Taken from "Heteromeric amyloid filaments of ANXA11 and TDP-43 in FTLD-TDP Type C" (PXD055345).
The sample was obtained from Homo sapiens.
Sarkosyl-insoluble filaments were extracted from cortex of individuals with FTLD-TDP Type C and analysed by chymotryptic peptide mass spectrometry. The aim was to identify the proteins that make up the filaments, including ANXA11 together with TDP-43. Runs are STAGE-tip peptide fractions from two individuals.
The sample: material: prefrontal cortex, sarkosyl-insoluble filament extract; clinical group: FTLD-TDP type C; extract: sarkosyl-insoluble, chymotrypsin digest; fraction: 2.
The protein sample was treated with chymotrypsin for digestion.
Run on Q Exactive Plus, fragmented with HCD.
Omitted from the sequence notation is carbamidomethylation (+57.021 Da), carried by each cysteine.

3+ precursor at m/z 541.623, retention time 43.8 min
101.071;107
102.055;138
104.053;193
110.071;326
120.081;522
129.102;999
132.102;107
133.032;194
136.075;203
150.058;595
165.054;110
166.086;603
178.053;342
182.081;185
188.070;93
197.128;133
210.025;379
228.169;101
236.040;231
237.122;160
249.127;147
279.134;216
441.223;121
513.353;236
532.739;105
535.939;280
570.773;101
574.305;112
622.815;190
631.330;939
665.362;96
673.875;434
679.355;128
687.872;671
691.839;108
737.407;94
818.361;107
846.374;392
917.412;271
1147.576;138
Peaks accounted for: 150.058 = y1+, 249.127 = y2+, 228.169 = b2+, 574.305 = b10++, 631.330 = b11++, 687.872 = b12++, 737.407 = b13++, 622.815 = b11-NH3++, 679.355 = b12-NH3++, 102.055 = E immonium, 104.053 = M immonium, 110.071 = H immonium
Peptide candidates:
- VKELKEHGPENIVM (fairly confident)
Monoisotopic mass: 1621.8498 Da
Backbone bonds with an ion: 5 of 13
Protein: Ras-related protein Rab-31 (RAB31, Q13636)
Residues: 101-114
Protein's organism: Homo sapiens
Order not fixed by the main ion series: V1-K2, E3-E10